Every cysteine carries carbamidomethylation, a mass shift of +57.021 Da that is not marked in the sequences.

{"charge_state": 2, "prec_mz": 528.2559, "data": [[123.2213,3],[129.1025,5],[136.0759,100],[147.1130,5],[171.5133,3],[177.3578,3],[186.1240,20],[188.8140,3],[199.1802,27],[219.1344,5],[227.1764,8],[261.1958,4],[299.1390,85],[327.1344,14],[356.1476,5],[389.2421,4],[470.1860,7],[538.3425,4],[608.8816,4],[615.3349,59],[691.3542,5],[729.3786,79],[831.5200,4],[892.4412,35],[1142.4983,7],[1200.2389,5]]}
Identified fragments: 147.1130 y1 +K; 389.2421 y3 +EL; 615.3349 y5 +PE; 729.3786 y6 +N; 892.4412 y7 +Y; 327.1344 b2 +YY; 129.1025 y1-H2O; 299.1390 a2; 356.1476 internal PEE; 470.1860 internal NPEE; 136.0759 imm(Y)
Candidate peptides:
- YYNPEELK	very high
Elemental formula: C49H70N10O16
Error: +0.1 ppm
Explained intensity: 79%
Organism: Trichoplusia ni
Measured neutral mass: 1054.497 Da
Order not fixed by the main ion series: P4-E5, E6-L7

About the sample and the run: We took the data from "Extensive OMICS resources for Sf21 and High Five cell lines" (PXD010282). The study covers Spodoptera frugiperda and Trichoplusia ni. Sample conditions: strain: High Five; material: cells; extract: tryptic peptides, high pH reversed-phase prefractionated; method: MaxQuant Andromeda peak list, HCD FTMS. Proteolytic enzyme: trypsin. These are deconvoluted peaks, so an ion of higher charge, the precursor included, can appear at its 1+ m/z.